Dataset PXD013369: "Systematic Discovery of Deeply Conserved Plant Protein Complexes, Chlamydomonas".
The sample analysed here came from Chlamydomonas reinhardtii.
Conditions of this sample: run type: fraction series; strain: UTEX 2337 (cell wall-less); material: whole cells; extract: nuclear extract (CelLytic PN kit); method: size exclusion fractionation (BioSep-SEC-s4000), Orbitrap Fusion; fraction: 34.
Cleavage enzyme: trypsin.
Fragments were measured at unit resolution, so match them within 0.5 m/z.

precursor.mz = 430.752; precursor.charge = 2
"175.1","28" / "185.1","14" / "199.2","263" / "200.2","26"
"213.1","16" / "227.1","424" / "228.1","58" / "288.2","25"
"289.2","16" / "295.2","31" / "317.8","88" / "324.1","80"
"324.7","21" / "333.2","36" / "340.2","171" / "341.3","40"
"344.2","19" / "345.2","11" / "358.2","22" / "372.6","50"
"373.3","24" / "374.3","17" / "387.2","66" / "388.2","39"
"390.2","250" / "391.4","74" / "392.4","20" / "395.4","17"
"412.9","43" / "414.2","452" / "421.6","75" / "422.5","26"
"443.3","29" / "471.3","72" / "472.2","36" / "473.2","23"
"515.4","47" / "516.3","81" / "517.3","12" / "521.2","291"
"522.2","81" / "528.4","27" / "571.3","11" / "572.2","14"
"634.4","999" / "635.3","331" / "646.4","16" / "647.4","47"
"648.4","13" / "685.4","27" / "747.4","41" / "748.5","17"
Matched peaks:
175.1,y1 +R
333.2,y3 +GT
390.2,y4 +G
521.2,y5 +M
634.4,y6 +L
317.8,y6^2
747.4,y7 +L
227.1,b2 +IL
340.2,b3 +L
471.3,b4 +M
528.4,b5 +G
199.2,a2
391.4,y4 isotope
522.2,y5 isotope
635.3,y6 isotope
748.5,y7 isotope
Call: ILLMGGTR
ID confidence: 0.99
Alternative assignments: n/a
Elemental formula: C37H69N11O10S
Bonds covered: 6 of 7
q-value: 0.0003
Protein: 38 kDa ribosome-associated protein (Rap38, Q6Y682)
Position in protein: 61-68
Neutral mass: 859.489 Da
Order taken from the database: G6-T7